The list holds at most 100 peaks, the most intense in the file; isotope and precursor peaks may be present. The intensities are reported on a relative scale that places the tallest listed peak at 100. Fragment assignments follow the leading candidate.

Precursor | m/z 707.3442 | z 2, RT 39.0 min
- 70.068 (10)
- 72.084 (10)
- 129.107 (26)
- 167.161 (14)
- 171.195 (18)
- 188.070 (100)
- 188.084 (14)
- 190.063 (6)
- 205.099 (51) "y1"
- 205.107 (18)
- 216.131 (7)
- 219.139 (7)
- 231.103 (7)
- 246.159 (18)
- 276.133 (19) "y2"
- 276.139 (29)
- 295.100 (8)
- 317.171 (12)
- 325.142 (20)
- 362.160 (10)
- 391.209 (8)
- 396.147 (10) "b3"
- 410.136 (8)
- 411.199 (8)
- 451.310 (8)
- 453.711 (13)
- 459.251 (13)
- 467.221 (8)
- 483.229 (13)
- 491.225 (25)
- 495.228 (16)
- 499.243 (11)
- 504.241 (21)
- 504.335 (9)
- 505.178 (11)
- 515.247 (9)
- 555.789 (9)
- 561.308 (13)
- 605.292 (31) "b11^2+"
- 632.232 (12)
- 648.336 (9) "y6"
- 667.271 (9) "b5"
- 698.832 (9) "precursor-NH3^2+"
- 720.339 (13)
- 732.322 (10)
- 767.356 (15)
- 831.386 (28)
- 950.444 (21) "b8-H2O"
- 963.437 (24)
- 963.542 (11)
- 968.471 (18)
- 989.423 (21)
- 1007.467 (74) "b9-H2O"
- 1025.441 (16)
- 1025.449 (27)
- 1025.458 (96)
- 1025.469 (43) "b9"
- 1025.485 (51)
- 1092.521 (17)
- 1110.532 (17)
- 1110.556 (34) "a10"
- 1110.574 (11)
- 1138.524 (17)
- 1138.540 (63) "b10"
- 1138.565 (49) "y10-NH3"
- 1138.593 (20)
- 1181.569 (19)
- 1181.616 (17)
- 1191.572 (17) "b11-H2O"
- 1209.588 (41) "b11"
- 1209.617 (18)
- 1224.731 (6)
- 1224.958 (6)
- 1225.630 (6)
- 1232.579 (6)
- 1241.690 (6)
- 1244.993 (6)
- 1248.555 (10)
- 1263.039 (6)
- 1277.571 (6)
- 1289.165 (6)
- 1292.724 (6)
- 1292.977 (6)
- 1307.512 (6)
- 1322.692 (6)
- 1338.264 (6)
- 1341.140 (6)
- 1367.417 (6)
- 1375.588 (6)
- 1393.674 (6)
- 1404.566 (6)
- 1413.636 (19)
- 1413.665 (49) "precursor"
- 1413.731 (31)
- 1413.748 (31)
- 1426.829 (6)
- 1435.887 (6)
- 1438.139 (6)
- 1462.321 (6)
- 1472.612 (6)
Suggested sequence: EEHRDVTTGIAW
Confidence in the match: confident
Other candidates: nothing close
PTMs: none
Monoisotopic mass: 1412.6684 Da
Precursor error: +3.8 ppm
Explained intensity: 30%
Bond coverage: 6 of 11
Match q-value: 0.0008
Protein: GATOR2 complex protein WDR24 (WDR24, Q96S15)
Protein's organism: Homo sapiens
Neutral mass: 1412.674 Da

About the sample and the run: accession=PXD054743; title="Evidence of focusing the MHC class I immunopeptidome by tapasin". Origin (species): Homo sapiens. The sample: strain: LCL 721.220; material: B-lymphoblast cell line; genotype: HLA-B*44:02 with tapasin; extract: MHC class I immunoaffinity purified peptides, acid eluted; fraction: 8. No digest: the peptides were measured without adding a protease. Instrument used: TripleTOF 5600.